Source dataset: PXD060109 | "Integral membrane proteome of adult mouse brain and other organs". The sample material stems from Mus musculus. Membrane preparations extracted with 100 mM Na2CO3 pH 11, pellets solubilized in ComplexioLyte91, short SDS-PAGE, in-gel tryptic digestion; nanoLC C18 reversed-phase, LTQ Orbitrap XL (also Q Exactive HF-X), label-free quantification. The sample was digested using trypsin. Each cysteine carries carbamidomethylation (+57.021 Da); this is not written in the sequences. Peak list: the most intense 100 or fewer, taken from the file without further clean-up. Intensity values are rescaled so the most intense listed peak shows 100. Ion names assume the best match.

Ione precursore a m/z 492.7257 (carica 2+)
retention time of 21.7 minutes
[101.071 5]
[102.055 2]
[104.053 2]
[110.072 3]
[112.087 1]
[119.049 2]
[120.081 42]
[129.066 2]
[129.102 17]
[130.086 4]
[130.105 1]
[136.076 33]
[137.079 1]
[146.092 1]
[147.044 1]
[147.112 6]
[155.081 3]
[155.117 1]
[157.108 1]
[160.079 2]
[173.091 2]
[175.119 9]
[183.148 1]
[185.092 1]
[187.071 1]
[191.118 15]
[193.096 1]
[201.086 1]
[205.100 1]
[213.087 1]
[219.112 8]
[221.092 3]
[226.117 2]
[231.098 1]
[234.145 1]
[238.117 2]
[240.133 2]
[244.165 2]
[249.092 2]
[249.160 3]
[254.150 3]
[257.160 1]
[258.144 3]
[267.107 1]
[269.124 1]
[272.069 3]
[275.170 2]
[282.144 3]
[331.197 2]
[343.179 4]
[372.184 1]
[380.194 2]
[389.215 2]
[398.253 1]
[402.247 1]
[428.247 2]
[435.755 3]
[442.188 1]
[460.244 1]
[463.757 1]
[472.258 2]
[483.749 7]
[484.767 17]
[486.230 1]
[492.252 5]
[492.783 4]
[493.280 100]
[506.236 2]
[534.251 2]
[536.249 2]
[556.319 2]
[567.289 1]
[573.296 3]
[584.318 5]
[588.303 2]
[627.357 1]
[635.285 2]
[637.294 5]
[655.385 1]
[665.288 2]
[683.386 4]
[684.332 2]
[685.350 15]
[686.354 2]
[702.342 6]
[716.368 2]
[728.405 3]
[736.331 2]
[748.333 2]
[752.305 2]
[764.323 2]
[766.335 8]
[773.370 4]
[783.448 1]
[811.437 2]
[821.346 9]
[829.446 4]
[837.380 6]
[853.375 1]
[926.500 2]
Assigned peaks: 147.112 = y1 | 275.170 = y2 | 389.215 = y3 | 536.249 = y4 | 637.294 = y5 | 766.335 = y6 | 837.380 = y7 | 219.112 = b2 | 129.102 = y1-H2O | 130.086 = y1-NH3 | 257.160 = y2-H2O | 258.144 = y2-NH3 | 372.184 = y3-NH3 | 573.296 = y5-CH4SO | 702.342 = y6-CH4SO | 748.333 = y6-H2O | 191.118 = a2 | 101.071 = immonium Q | 102.055 = immonium E | 104.053 = immonium M | 120.081 = immonium F | 130.105 = y1-H2O isotope
Ranking:
  FAETM[Oxidation]NQK	firm
Calculated mass: 983.4382 Da
Precursor error: -1.4 ppm
Matched intensity: 31%
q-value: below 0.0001
Taxon: Mus musculus
Observed mass: 983.437 Da